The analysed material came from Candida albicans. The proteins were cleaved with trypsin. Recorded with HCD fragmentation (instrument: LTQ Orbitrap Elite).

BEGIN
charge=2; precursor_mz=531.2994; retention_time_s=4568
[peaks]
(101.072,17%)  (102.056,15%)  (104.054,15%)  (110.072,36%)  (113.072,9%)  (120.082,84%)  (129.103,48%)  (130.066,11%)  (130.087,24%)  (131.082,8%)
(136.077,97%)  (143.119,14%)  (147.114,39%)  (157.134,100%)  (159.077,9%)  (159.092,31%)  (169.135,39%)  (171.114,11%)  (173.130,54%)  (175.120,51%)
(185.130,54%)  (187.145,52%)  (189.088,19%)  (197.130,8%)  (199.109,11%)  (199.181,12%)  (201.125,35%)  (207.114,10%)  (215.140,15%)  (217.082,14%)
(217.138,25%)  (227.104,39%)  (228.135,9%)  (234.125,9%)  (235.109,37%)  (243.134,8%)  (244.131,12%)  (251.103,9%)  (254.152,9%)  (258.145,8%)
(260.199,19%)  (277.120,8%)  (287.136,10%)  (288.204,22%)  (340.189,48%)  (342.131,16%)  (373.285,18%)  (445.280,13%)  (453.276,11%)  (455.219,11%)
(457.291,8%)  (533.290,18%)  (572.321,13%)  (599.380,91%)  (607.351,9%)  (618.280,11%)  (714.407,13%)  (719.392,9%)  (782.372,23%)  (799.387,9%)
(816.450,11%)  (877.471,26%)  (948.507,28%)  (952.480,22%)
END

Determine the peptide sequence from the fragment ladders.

A neutral mass of 1060.584 Da follows from the precursor at m/z 531.2994 with charge 2+.

y ions read from the C-terminal end; the starting point is water plus a proton (19.018):
y1 147.114: +128.096 = K
y2 260.199: +113.085 = L/I
y3 373.285: +113.086 = L/I
y5 599.380: +226.095 = a gap that could be E + P
y6 714.407: +115.027 = D
y7 877.471: +163.064 = Y
y8 948.507: +71.036 = A
Beyond the last y ion, up to the whole peptide (MH+): 113.08 = L/I

From these steps alone: LAYD<226.095>LLK. L stands for leucine or isoleucine, which have the same mass.

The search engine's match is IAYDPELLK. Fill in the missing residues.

Gap 226.095 -> PE (226.095)
Whole peptide: calculated 1060.580 Da, measured 1060.584.

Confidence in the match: 0.99
What each peak is: 102.06 [imm. E] | 129.10 [y1-H2O] | 130.09 [y1-NH3] | 136.08 [imm. Y] | 147.11 [y1] | 157.13 [a2] | 185.13 [b2] | 260.20 [y2] | 340.19 [int. PEL] | 342.13 [int. DPE] | 373.29 [y3] | 453.28 [int. PELL] | 455.22 [int. DPEL] | 599.38 [y5] | 714.41 [y6] | 877.47 [y7] | 948.51 [y8]